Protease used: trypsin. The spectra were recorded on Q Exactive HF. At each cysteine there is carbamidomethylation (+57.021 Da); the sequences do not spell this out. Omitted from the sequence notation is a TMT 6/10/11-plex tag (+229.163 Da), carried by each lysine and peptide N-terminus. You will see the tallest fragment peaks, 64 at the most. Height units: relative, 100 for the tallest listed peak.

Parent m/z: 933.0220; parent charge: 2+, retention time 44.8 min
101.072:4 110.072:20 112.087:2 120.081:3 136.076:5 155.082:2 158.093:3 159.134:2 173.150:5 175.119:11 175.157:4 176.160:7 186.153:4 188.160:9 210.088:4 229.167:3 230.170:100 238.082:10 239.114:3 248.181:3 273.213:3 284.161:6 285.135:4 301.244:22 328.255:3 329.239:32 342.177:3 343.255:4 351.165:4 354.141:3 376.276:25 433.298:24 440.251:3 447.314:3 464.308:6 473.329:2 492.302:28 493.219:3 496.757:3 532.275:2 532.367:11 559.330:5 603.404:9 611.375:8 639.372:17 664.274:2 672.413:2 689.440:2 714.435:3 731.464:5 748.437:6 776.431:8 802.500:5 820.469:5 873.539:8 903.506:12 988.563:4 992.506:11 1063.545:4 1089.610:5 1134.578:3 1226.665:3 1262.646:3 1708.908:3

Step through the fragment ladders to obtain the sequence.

In neutral form, the 2+ precursor at m/z 933.0220 has a mass of 1864.029 Da.

y ladder (C-terminus first), start = water + proton (19.018):
y1 376.276: +357.258 = K(+229.16)
y2 433.298: +57.022 = G
y3 532.367: +99.069 = V
y4 603.404: +71.037 = A
y5 731.464: +128.060 = Q
y6 802.500: +71.036 = A
y7 873.539: +71.039 = A
y8 988.563: +115.024 = D
y9 1089.610: +101.047 = T
y10 1226.665: +137.055 = H
Remaining mass between the last y ion and MH+: 638.37 = a gap that this step does not resolve

Series: b; read from: N-terminus; start: a proton (1.007):
b1 329.239: +328.232 = V with the terminal +229.16
b2 492.302: +163.063 = Y
b3 639.372: +147.070 = F
b4 776.431: +137.059 = H
b6 992.506: +216.075 = a mass that would fit D + T, or E + S
b7 1063.545: +71.039 = A
b8 1134.578: +71.033 = A
b9 1262.646: +128.068 = Q

The assignment is VYFHTDAAQAVGK, and calculation gives its mass as 1864.025 Da.

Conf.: 99%
Ion assignments:
ion	m/z
y1	376.276
y2	433.298
y3	532.367
y4	603.404
y5	731.464
y6	802.500
y7	873.539
y8	988.563
y9	1089.610
y10	1226.665
b1	329.239
b2	492.302
b3	639.372
b4	776.431
b6	992.506
b6 2+	496.757
b7	1063.545
b7 2+	532.275
b8	1134.578
b9	1262.646
y5-NH3	714.435
a1	301.244
a2	464.308
a3	611.375
a4	748.437
internal-HT	239.114
internal-FH	285.135
internal-AAQA	342.177
internal-HTD	354.141
Q immonium	101.072
H immonium	110.072
F immonium	120.081
Y immonium	136.076
intact tag	230.170